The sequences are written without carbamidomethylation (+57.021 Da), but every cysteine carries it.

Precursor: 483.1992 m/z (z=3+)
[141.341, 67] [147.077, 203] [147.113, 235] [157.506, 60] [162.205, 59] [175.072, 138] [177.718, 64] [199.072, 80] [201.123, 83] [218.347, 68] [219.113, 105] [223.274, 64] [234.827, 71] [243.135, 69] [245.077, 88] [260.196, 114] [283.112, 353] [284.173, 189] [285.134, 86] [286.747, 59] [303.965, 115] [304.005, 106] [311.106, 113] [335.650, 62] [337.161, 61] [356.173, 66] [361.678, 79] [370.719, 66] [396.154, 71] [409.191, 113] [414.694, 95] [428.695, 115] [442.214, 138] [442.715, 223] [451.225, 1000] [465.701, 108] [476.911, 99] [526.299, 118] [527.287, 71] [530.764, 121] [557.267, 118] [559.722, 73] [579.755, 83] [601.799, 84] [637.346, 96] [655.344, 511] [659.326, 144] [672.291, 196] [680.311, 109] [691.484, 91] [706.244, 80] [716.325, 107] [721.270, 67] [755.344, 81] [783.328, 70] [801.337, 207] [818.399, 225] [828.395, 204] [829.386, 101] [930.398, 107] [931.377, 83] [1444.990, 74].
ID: SSDDLEEDTGDHK, probability 99%
PTMs: none; Elemental formula: C56H86N16O29; Precursor mass error: +0.8 ppm; Matched intensity: 20%; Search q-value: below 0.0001; Source protein: Calmin (CLMN, A0A3Q1M7W6); Neutral mass: 1446.576 Da; Order not fixed by the main ion series: D4-L5, T9-D11
Peak annotations: y1 147.113, y7 801.337, a2 147.077, y6 672.291, y2 284.173, b2 175.072, y5 557.267, y8 2+ 465.701, y8 930.398, y10 2+ 579.755, y7-H2O 783.328

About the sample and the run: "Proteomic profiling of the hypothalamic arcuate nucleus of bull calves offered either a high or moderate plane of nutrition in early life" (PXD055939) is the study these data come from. Taxon: Bos taurus. Experimental condition: material: hypothalamic arcuate nucleus. Digested with trypsin. Measured on Q Exactive HF (HCD).